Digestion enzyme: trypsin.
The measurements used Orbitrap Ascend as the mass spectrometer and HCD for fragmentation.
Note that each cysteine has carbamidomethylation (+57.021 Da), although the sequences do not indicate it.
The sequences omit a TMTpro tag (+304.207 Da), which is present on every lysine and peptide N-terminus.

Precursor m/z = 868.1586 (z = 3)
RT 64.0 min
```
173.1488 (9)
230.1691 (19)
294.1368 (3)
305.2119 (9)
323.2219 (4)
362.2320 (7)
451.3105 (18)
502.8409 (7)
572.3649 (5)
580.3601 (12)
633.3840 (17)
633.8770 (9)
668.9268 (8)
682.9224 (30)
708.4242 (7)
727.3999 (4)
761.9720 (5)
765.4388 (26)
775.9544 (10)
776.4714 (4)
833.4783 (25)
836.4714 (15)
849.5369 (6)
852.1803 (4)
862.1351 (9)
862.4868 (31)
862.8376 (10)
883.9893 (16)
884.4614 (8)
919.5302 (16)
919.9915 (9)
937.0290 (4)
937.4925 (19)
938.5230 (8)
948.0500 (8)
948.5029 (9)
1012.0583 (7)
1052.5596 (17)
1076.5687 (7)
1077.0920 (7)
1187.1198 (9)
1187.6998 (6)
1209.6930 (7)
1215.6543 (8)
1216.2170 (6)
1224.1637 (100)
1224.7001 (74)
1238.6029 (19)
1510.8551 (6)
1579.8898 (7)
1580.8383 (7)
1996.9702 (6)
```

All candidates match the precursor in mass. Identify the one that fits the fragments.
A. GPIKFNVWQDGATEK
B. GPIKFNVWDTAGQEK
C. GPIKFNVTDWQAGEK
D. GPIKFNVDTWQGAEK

B; GPIKFNVWDTAGQEK. Compare the matched b and y ions: 8 for A, 14 for B, 10 for C and 10 for D.

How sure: 0.99
Ions assigned:
ion	m/z
tag ion	305.2119
b1	362.2320
y1	451.3105
b4(2+)	502.8409
b3	572.3649
y2	580.3601
b6(2+)	633.3840
b7(2+)	682.9224
y3	708.4242
y4	765.4388
b8(2+)	775.9544
b9(2+)	833.4783
y5	836.4714
p-17(3+)	862.4868
b10(2+)	883.9893
b11(2+)	919.5302
b12(2+)	948.0500
b13(2+)	1012.0583
y7	1052.5596
b14(2+)	1076.5687
y8	1238.6029